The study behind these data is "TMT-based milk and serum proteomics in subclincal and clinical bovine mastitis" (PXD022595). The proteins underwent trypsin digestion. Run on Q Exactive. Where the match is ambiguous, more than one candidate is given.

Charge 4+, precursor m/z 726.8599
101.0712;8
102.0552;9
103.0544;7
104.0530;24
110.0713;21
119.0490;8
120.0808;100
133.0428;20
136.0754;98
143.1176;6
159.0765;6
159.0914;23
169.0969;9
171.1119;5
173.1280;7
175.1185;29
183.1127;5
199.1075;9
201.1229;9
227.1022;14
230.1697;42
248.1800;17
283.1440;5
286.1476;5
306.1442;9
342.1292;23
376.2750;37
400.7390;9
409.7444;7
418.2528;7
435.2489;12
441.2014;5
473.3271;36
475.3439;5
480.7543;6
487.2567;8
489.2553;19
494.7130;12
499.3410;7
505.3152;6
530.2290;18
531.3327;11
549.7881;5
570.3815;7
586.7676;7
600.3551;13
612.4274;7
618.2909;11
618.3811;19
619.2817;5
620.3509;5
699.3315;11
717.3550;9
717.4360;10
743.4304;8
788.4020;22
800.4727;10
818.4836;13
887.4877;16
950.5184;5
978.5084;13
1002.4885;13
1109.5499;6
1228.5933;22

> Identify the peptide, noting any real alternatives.
[TMT6plex]-STLSVTC[Carbamidomethyl]MVTGFYPEDVAVEWQR, probability 99%

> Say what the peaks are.
101.0712: imm Q, 102.0552: imm E, 104.0530: imm M, 120.0808: imm F, 133.0428: imm C(cam), 136.0754: imm Y, 143.1176: VA-CO internal, 159.0765: TG internal, 159.0914: imm W, 171.1119: VA internal, 173.1280: LS-CO internal, 175.1185: y_1+, 183.1127: LS-H2O internal, 199.1075: PE-CO internal, 201.1229: LS internal, 227.1022: PE internal, 230.1697: cleaved tag, 286.1476: y_2-NH3+, 306.1442: TGF internal, 342.1292: PED internal, 418.2528: b_2+, 489.2553: y_3+, 531.3327: b_3+, 600.3551: b_4-H2O+, 618.2909: y_4+, 717.3550: y_5+, 717.4360: b_5+, 788.4020: y_6+, 800.4727: b_6-H2O+, 818.4836: b_6+, 887.4877: y_7+, 950.5184: a_7+, 978.5084: b_7+, 1002.4885: y_8+, 1109.5499: b_8+, 1228.5933: y_10+

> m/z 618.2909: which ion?
The peak at m/z 618.2909 comes from y_4+, that is, the last 4 residues (EWQR), charge 1+.

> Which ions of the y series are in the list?
y1, y3, y4, y5, y6, y7, y8 and y10.

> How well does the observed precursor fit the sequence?
m/z (calc) = 726.8582; error = +2.4 ppm.

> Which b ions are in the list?
b2, b3, b5, b6, b7 and b8.